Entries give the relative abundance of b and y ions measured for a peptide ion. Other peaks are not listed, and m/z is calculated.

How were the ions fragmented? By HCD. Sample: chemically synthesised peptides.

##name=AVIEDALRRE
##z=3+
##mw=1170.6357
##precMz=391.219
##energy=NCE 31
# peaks
[171.113, 11] <b2>
[322.696, 23] <y5²⁺>
[380.209, 15] <y6²⁺>
[444.730, 22] <y7²⁺>
[501.272, 100] <y8²⁺>
[550.807, 9] <y9²⁺>

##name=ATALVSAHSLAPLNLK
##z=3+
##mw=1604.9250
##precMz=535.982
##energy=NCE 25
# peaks
[147.113, 1] <y1>
[173.092, 20] <b2>
[244.129, 5] <b3>
[357.213, 5] <b4>
[456.282, 1] <b5>
[496.798, 5] <y9²⁺>
[532.317, 3] <y10²⁺>
[575.833, 27] <y11²⁺>
[584.377, 10] <y5>
[616.854, 3] <b13²⁺>
[625.367, 62] <y12²⁺>
[655.414, 5] <y6>
[681.909, 44] <y13²⁺>
[717.427, 100] <y14²⁺>
[767.951, 10] <y15²⁺>
[855.530, 7] <y8>
[992.589, 3] <y9>

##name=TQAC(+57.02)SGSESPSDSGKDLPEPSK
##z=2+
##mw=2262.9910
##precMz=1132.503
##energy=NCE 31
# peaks
[230.114, 40] <b2>
[301.151, 22] <b3>
[331.198, 100] <y3>
[461.181, 9] <b4>
[557.293, 57] <y5>
[670.377, 33] <y6>
[902.416, 19] <y18²⁺>
[982.431, 22] <y19²⁺>
[1017.950, 63] <y20²⁺>
[1057.552, 28] <y10>
[1356.664, 80] <y13>
[1443.696, 43] <y14>
[1572.739, 10] <y15>
[1594.629, 19] <b16>
[1707.713, 20] <b17>
[1716.792, 12] <y17>
[1803.824, 12] <y18>
[1933.808, 15] <b19>

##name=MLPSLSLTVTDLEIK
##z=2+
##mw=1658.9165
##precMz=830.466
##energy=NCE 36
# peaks
[147.113, 27] <y1>
[245.132, 32] <b2>
[260.197, 57] <y2>
[389.239, 26] <y3>
[502.324, 48] <y4>
[617.350, 32] <y5>
[708.403, 11] <y13²⁺>
[718.398, 65] <y6>
[817.467, 50] <y7>
[918.514, 96] <y8>
[1031.598, 53] <y9>
[1118.630, 100] <y10>
[1231.714, 35] <y11>
[1318.746, 38] <y12>
[1415.799, 24] <y13>

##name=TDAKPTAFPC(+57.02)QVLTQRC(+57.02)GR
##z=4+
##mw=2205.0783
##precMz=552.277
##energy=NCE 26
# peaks
[217.082, 4] <b2>
[288.119, 1] <b3>
[343.179, 2] <b7²⁺>
[389.193, 1] <y6²⁺>
[416.714, 3] <b8²⁺>
[445.735, 4] <y7²⁺>
[458.896, 67] <y11³⁺>
[495.269, 5] <y8²⁺>
[507.919, 8] <y12³⁺>
[548.272, 3] <y4>
[559.298, 14] <y9²⁺>
[597.631, 3] <y15³⁺>
[614.314, 1] <b6>
[639.314, 14] <y10²⁺>
[664.008, 3] <y17³⁺>
[685.352, 34] <b7>
[687.840, 100] <y11²⁺>
[702.351, 2] <y18³⁺>
[715.361, 2] <b13²⁺>
[761.374, 2] <y12²⁺>
[832.420, 19] <b8>
[895.943, 4] <y15²⁺>

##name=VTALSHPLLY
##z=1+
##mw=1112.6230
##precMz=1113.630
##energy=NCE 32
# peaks
[201.123, 5] <b2>
[272.160, 11] <b3>
[295.165, 11] <y2>
[385.245, 10] <b4>
[472.277, 16] <b5>
[505.302, 54] <y4>
[609.336, 100] <b6>
[642.361, 22] <y5>
[706.388, 16] <b7>
[729.393, 9] <y6>
[819.472, 55] <b8>
[842.477, 5] <y7>
[932.556, 54] <b9>

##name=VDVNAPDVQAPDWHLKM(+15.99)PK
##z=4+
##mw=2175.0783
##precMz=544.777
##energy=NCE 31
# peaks
[147.113, 4] <y1>
[215.103, 23] <b2>
[244.166, 19] <y2>
[314.171, 8] <b3>
[385.223, 6] <y6²⁺>
[389.871, 17] <y9³⁺>
[391.201, 11] <y3>
[428.214, 9] <b4>
[478.263, 39] <y7²⁺>
[499.251, 56] <b5>
[519.296, 10] <y4>
[535.776, 16] <y8²⁺>
[559.952, 13] <y14³⁺>
[584.303, 100] <y9²⁺>
[596.304, 4] <b6>
[619.821, 74] <y10²⁺>
[632.380, 15] <y5>
[683.850, 17] <y11²⁺>
[711.331, 30] <b7>
[733.385, 13] <y12²⁺>
[769.439, 12] <y6>
[790.898, 11] <y13²⁺>
[810.399, 9] <b8>
[839.424, 14] <y14²⁺>
[874.943, 2] <y15²⁺>
[955.518, 9] <y7>
[1070.545, 4] <y8>
[1167.598, 11] <y9>
[1238.635, 2] <y10>